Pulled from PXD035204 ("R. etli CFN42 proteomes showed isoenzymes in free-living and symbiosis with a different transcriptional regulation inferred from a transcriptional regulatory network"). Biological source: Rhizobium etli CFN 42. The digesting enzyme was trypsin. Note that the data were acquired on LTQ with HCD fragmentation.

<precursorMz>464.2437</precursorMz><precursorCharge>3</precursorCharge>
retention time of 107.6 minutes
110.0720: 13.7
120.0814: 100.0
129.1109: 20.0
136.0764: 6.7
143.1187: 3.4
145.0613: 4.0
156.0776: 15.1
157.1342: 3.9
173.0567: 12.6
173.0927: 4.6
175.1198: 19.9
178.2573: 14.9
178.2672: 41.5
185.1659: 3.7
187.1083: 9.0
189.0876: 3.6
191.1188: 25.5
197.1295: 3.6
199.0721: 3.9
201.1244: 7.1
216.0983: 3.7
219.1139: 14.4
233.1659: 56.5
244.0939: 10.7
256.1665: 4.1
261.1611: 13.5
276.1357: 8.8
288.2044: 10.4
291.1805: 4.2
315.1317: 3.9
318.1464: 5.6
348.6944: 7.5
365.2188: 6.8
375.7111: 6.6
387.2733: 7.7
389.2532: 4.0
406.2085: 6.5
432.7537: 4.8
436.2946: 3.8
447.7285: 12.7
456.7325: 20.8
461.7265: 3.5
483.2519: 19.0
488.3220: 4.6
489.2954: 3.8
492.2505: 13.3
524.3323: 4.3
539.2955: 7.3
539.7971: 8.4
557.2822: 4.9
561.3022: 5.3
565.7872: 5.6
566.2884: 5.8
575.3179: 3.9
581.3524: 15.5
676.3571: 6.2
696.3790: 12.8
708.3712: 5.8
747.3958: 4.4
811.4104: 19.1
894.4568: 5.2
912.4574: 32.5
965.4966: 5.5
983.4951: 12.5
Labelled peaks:
175.1198  y1+ +R
288.2044  y2+ +I
387.2733  y3+ +V
524.3323  y4+ +H
581.3524  y5+ +G
291.1805  y5++
696.3790  y6+ +D
348.6944  y6++
811.4104  y7+ +D
406.2085  y7++
912.4574  y8+ +T
456.7325  y8++
983.4951  y9+ +A
492.2505  y9++
565.7872  y10++ +F
261.1611  b2+ +FL
447.7285  y8-H2O++
233.1659  a2+
145.0613  DG-CO internal
173.0567  DG internal
173.0927  AT internal
191.1188  FA-CO internal
219.1139  FA internal
110.0720  immonium H
120.0814  immonium F
566.2884  y10++ M+1
Peptide: FLFATDDGHVIR (0.99)
Formula: C64H95N17O18
Theoretical neutral mass: 1389.7041 Da
Mass error: +3.7 ppm
Explained intensity: 61%
Cleavages seen: 10 of 11
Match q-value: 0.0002
Observed mass: 1389.709 Da
Stretches of unproven order: F1-L2